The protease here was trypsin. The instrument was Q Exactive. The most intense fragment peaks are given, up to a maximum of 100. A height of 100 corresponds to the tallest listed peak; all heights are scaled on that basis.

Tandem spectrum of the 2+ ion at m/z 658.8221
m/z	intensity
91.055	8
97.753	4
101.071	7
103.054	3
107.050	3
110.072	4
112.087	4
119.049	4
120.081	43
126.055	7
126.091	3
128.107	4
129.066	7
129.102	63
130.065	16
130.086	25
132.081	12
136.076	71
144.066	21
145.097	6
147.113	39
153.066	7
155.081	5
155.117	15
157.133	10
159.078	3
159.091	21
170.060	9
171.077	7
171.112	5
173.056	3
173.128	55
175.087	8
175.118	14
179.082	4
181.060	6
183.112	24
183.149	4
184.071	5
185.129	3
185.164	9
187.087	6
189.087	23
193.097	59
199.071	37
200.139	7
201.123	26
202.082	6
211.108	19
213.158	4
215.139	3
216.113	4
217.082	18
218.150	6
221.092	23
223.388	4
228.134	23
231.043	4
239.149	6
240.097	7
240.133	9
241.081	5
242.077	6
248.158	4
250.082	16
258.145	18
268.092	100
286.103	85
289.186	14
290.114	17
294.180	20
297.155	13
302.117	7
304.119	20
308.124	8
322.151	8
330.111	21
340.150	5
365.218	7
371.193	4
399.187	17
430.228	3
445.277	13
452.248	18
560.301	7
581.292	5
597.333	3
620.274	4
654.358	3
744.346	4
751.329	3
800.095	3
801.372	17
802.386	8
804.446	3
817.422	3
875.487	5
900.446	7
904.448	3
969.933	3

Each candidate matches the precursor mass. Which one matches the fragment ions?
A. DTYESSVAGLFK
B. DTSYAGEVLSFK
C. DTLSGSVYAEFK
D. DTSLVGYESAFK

The answer is D. Totals of matched b and y ions: 3 for A, 4 for B, 4 for C and 10 for D.

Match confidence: almost certain
Interpreted peaks:
147.113	y1 +K
294.180	y2 +F
365.218	y3 +A
452.248	y4 +S
581.292	y5 +E
744.346	y6 +Y
801.372	y7 +G
900.446	y8 +V
217.082	b2 +DT
304.119	b3 +S
129.102	y1-H2O
130.086	y1-NH3
199.071	b2-H2O
286.103	b3-H2O
399.187	b4-H2O
189.087	a2
120.081	imm(F)
136.076	imm(Y)